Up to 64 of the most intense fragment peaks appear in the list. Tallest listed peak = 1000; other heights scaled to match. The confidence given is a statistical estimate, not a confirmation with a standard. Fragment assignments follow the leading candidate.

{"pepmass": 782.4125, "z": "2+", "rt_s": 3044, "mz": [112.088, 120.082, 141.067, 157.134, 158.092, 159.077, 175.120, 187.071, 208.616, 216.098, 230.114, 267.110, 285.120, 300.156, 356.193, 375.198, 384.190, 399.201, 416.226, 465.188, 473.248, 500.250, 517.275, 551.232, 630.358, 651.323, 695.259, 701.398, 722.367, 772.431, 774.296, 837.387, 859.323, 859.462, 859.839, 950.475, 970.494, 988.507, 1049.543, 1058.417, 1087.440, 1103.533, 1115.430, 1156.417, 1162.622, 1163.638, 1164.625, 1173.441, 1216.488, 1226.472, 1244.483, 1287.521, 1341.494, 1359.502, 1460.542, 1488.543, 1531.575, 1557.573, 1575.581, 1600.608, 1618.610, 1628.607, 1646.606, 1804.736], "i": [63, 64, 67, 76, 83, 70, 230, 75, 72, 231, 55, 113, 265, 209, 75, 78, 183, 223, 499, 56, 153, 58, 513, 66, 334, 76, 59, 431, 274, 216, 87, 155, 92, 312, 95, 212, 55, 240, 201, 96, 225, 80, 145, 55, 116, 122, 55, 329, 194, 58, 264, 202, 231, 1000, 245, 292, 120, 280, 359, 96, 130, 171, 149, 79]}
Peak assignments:
175.120	y_1 +R
651.323	y_6
722.367	y_7 +A
837.387	y_8 +D
950.475	y_9 +I
1049.543	y_10 +V
1162.622	y_11 +I
216.098	b_2 +NT
158.092	y_1-17
285.120	b_3-18
384.190	b_4-18
112.088	immonium R-17
120.082	immonium F
Top candidate: NTSVIVIDAGGTNFR - confident
Theoretical neutral mass: 1562.8053 Da | Error: +3.3 ppm | Explained intensity: 19% | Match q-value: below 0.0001 | Measured neutral mass: 1562.810 Da | Residues the ladder does not order: N1-T2, S3-V4, G10-F14

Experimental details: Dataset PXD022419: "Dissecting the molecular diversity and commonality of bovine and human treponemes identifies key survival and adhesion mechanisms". Recorded for this sample: material: cell pellet. The digesting enzyme was trypsin. Instrument | Q Exactive.